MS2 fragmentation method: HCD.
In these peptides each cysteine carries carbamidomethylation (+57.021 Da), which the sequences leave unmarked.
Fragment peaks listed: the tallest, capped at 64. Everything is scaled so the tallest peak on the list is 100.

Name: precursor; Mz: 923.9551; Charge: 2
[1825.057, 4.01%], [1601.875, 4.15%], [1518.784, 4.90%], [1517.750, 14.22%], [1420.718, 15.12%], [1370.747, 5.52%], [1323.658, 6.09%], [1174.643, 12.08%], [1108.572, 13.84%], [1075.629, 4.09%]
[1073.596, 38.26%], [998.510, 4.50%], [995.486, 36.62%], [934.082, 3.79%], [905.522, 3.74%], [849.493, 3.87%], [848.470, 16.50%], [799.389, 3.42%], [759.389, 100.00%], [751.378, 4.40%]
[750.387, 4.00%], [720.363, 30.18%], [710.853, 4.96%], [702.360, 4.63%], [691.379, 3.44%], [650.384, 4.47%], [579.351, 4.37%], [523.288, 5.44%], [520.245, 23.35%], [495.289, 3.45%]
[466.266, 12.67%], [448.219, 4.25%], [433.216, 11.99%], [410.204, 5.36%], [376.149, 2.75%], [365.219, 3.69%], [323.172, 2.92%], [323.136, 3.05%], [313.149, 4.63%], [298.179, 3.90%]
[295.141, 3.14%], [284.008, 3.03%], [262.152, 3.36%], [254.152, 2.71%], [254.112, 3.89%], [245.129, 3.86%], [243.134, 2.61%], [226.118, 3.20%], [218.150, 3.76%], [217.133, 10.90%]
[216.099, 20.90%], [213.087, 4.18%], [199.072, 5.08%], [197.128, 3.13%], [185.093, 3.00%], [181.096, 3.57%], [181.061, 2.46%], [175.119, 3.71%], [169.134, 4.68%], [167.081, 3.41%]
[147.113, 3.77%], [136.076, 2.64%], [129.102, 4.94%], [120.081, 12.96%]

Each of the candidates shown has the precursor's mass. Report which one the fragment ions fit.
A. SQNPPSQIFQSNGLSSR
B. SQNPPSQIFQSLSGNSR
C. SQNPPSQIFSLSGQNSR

Candidate B: SQNPPSQIFQSLSGNSR. Looking at matched b and y ions, we get 11 for A, 13 for B and 10 for C.

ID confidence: confident, 99%
Explained peaks: 120.08 = imm. F | 167.08 = PS-H2O internal | 175.12 = y1 | 185.09 = PS internal | 199.07 = b2-NH3 | 216.10 = b2 | 245.13 = y2-NH3 | 262.15 = y2 | 295.14 = PSQ-H2O internal | 313.15 = PSQ internal | 410.20 = PPSQ internal | 433.22 = y4 | 520.25 = y5 | 523.29 = PPSQI internal | 702.36 = y7-H2O | 710.85 = y13++ | 720.36 = y7 | 750.39 = y14-H2O++ | 759.39 = y14++ | 995.49 = y9 | 1108.57 = y10 | 1323.66 = y12 | 1420.72 = y13 | 1517.75 = y14